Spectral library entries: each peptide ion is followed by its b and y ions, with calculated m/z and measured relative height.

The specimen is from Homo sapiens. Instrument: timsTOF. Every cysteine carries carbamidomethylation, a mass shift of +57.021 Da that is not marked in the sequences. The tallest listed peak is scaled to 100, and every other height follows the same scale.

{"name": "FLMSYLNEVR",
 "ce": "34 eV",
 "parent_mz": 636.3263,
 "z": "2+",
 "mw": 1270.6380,
 "peaks": [[261.160,95,"b2"],[392.200,85,"b3"],[403.230,27,"y3"],[517.273,100,"y4"],[630.357,71,"y5"],[755.380,64,"b6"],[793.420,83,"y6"],[880.452,72,"y7"],[1011.493,46,"y8"]]}

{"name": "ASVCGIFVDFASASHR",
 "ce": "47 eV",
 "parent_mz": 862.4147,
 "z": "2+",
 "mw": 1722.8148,
 "peaks": [[399.210,71,"y3"],[470.247,63,"y4"],[475.197,29,"b5"],[557.279,43,"y5"],[628.316,45,"y6"],[775.385,42,"y7"],[834.418,30,"b8"],[890.411,100,"y8"],[989.480,22,"y9"],[1136.548,73,"y10"],[1249.632,28,"y11"],[1306.654,41,"y12"],[1466.685,7,"y13"]]}

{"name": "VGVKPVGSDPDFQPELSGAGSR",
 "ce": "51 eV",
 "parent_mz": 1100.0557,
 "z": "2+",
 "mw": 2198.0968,
 "peaks": [[534.263,100,"y6"],[580.382,45,"b6"],[637.403,65,"b7"],[724.435,58,"b8"],[839.462,86,"b9"],[873.442,88,"y9"],[1051.542,50,"b11"],[1360.649,32,"y13"],[1475.676,35,"y14"]]}

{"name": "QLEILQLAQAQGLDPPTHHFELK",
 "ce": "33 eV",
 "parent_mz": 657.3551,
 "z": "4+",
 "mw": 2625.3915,
 "peaks": [[371.193,54,"b3"],[484.277,67,"b4"],[553.293,88,"y9^2"],[597.361,100,"b5"],[695.859,56,"y12^2"],[725.419,67,"b6"],[795.407,61,"y14^2"],[859.436,64,"y15^2"],[894.955,86,"y16^2"],[909.540,19,"b8"],[911.473,36,"y7"],[1008.526,47,"y8"],[1015.526,57,"y18^2"],[1105.579,34,"y9"]]}

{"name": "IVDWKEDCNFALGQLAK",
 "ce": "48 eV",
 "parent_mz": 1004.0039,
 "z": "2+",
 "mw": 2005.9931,
 "peaks": [[328.187,45,"b3"],[459.293,46,"y4"],[514.266,100,"b4"],[516.314,42,"y5"],[629.398,52,"y6"],[642.361,45,"b5"],[700.435,43,"y7"],[771.404,40,"b6"],[847.504,47,"y8"]]}

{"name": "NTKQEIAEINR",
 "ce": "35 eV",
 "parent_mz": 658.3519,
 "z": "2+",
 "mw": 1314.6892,
 "peaks": [[344.193,88,"b3"],[402.246,83,"y3"],[472.251,88,"b4"],[531.289,92,"y4"],[601.294,41,"b5"],[602.326,79,"y5"],[714.378,92,"b6"],[715.410,53,"y6"],[844.452,47,"y7"],[972.511,100,"y8"],[1027.542,27,"b9"],[1100.606,50,"y9"]]}

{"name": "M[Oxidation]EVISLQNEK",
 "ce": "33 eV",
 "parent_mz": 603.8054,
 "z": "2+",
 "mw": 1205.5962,
 "peaks": [[276.155,18,"y2"],[277.085,100,"b2"],[376.154,33,"b3"],[390.198,57,"y3"],[518.257,78,"y4"],[689.354,23,"b6"],[718.373,22,"y6"],[831.457,41,"y7"],[930.525,31,"y8"]]}